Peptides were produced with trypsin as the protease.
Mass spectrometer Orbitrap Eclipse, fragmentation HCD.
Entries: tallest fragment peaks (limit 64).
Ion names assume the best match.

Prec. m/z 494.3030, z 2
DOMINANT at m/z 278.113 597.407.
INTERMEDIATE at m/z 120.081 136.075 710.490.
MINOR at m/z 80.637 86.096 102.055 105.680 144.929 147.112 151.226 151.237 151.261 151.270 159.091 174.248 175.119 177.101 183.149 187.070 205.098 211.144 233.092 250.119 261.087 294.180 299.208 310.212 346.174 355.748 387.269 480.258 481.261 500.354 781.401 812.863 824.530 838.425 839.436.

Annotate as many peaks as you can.
y1 175.119 | y3 387.269 | y4 500.354 | y5 597.407 | y5 2+ 299.208 | y6 710.490 | y6 2+ 355.748 | y7 824.530 | b2 278.113 | b2-NH3 261.087 | a2 250.119 | IP-CO internal 183.149 | IP internal 211.144 | PIV internal 310.212 | imm(L/I) 86.096 | imm(Y) 136.075

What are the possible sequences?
{"YNIPIVIR": "99%"}

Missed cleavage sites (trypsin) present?
Zero missed sites.

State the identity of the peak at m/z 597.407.
m/z 597.407: y5, the last 5 residues (PIVIR), charge 1+.

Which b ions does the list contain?
b2.